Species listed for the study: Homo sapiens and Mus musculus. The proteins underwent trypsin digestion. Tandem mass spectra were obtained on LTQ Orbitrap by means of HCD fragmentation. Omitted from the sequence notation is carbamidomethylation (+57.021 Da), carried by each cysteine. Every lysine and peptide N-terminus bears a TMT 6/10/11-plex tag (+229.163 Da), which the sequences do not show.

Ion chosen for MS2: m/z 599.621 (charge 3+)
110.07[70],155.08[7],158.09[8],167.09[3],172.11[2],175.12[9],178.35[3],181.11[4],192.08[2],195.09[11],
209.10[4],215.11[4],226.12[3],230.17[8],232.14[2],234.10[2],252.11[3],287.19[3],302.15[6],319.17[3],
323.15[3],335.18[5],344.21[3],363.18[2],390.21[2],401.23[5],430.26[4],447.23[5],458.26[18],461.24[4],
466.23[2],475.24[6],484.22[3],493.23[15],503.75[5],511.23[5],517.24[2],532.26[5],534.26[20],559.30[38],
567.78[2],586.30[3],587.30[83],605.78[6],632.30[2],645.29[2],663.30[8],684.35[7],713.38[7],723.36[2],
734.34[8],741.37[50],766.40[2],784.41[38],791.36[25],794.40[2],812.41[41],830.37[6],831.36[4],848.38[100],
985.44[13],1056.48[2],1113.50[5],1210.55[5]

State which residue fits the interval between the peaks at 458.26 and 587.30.
The gap amounts to 129.04; the matching residue is glutamate (E) at residue mass 129.04.

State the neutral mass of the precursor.
M = (m/z − 1.00728) × 3 = 1795.841 Da.

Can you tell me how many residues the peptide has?
19 residues in total.

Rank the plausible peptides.
GGGGEPGAHGGAESGASGR
Confidence: very strong

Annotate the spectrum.
y10 at 848.38 | b5 at 587.30 | immonium H at 110.07 | b7 at 741.37 | b8 at 812.41 | a5 at 559.30 | a8 at 784.41 | y9 at 791.36 | y6 at 534.26 | b4 at 458.26 | y11++ at 493.23 | y11 at 985.44 | int. HG at 195.09 | y1 at 175.12 | cleaved tag at 230.17 | y7 at 663.30 | y8 at 734.34 | y1-NH3 at 158.09 | b6 at 684.35 | a7 at 713.38 | int. PG at 155.08 | y14++ at 605.78 | y10-H2O at 830.37 | b9++ at 475.24 | y3-NH3 at 302.15 | b10++ at 503.75 | y5 at 447.23 | b3 at 401.23 | y14 at 1210.55 | b11++ at 532.26 | y13 at 1113.50 | a4 at 430.26 | int. AH at 209.10 | int. AH-CO at 181.11 | y2-NH3 at 215.11 | y10-NH3 at 831.36 | y11-H2O++ at 484.22 | b1 at 287.19 | int. PGA at 226.12 | int. GAHG at 323.15 | y3 at 319.17 | int. HGG at 252.11 | int. HG-CO at 167.09 | b2 at 344.21 | y12 at 1056.48 | y2 at 232.14 | y6-NH3 at 517.24 | b13++ at 632.30 | y7-H2O at 645.29 | b12++ at 567.78 | b7-H2O at 723.36 | int. PGAH at 363.18 | b9-H2O++ at 466.23 | b8-H2O at 794.40 | y4 at 390.21

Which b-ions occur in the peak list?
b1, b2, b3, b4, b5, b6, b7, b8, b9, b10, b11, b12 and b13.

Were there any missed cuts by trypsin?
Missed cleavages: none.

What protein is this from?
Zinc finger protein 703 (ZNF703, Q9H7S9, Homo sapiens), residues 261 to 279.

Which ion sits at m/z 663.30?
m/z 663.30 is labelled y7, which refers to the last 7 residues (ESGASGR), charge 1+.